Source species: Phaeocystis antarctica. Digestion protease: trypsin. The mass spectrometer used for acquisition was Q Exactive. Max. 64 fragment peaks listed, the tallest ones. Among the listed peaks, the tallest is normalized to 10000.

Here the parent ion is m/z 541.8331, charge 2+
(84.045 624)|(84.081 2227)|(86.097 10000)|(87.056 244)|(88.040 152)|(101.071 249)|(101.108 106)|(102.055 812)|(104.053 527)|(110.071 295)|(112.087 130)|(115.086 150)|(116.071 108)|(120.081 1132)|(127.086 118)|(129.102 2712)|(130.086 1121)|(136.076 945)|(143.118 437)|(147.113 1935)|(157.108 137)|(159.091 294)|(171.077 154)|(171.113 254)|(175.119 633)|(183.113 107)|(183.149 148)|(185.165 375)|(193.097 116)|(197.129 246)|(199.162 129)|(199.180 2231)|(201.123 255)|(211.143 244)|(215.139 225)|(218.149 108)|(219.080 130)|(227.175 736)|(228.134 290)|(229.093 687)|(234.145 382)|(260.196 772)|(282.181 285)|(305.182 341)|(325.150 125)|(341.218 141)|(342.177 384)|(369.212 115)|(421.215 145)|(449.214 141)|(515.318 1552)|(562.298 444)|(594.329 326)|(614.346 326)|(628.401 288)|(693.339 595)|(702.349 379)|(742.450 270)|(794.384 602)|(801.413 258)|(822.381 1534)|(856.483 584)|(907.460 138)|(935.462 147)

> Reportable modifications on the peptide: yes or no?
No modifications to list.

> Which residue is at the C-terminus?
Residue: lysine (K).

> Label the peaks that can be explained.
147.11 y1 +K
234.15 y2 +S
305.18 y3 +A
515.32 y5 +PL
628.40 y6 +L
742.45 y7 +N
856.48 y8 +N
227.18 b2 +LL
341.22 b3 +N
129.10 y1-H2O
130.09 y1-NH3
199.18 a2
183.15 int(LP-CO)
211.14 int(LP)
228.13 int(LN)
229.09 int(NN)
282.18 int(PLA)
342.18 int(LNN)
369.21 int(PLAS)
84.08 Imm-K-NH3
86.10 Imm-L/I
87.06 Imm-N
101.11 Imm-K

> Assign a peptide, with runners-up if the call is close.
1. LLNNLPLASK (very high, 99%)

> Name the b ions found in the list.
b2 and b3.

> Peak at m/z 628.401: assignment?
The peak at m/z 628.401 is assigned to y6, which represents the last 6 residues (LPLASK), charge 1+.

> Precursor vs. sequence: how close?
From the calculated m/z, 541.8320, an error of +1.9 ppm follows.